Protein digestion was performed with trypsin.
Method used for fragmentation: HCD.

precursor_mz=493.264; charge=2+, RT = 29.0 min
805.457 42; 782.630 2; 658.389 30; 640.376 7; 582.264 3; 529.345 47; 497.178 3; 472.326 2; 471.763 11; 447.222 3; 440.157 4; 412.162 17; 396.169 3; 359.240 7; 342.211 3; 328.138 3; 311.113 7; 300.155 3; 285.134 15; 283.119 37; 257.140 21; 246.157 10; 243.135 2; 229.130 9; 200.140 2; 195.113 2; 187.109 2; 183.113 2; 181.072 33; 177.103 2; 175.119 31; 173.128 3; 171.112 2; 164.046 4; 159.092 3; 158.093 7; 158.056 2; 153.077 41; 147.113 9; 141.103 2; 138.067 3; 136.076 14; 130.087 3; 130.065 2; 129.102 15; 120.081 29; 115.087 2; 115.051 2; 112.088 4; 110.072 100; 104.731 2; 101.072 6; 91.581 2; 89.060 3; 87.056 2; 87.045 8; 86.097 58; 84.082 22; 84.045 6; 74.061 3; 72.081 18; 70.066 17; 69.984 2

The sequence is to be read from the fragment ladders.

Precursor neutral mass is 984.513 Da (m/z 493.264, charge state 2+).

Take water plus a proton (19.018) as the start and read the y series from the C-terminus:
y1 175.119: +156.101 = R
y2 246.157: +71.038 = A
y3 359.240: +113.083 = L/I
y4 472.326: +113.086 = L/I
y5 529.345: +57.019 = G
y6 658.389: +129.044 = E
y7 805.457: +147.068 = F
Whole peptide (MH+) minus the last y ion: 180.06 = H with the terminal +43.01

From a start of one proton (1.007), the b ions read from the N-terminal end:
b1 181.072: +180.065 = H with the terminal +43.01
b2 328.138: +147.066 = F

The peptide [Carbamyl]-HFEGLIAR is the match, with a theoretical mass of 984.514 Da. Telling L from I takes more than these masses.

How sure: high, 99%
Fragment ions:
  175.119 y1 +R
  246.157 y2 +A
  359.240 y3 +I
  472.326 y4 +L
  529.345 y5 +G
  658.389 y6 +E
  805.457 y7 +F
  181.072 b1 +[Carbamyl]-H
  328.138 b2 +F
  158.093 y1-NH3
  229.130 y2-NH3
  342.211 y3-NH3
  640.376 y6-H2O
  153.077 a1
  171.112 GL internal
  300.155 EGL internal
  447.222 FEGL internal
  84.045 imm(E-H2O)
  86.097 imm(L/I)
  110.072 imm(H)
  112.088 imm(R-NH3)
  120.081 imm(F)